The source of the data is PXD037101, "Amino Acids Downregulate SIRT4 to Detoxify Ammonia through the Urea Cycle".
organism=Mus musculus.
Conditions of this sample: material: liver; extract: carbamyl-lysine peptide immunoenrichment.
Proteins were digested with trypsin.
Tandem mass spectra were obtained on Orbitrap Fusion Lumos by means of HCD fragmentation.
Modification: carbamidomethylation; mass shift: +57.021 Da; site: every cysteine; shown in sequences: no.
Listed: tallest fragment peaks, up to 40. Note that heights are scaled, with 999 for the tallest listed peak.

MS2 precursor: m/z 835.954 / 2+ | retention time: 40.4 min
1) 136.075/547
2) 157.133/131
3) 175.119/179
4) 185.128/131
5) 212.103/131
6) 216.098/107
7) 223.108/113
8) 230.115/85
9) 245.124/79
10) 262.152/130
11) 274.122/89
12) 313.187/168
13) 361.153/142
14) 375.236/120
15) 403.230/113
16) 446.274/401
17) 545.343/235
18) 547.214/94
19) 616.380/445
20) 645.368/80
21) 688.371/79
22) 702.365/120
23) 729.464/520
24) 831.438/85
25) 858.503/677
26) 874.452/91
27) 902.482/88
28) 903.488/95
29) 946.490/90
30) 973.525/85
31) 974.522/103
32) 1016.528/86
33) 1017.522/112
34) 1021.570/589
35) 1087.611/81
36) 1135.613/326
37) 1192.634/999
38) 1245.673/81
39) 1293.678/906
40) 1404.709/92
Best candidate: no peptide assigned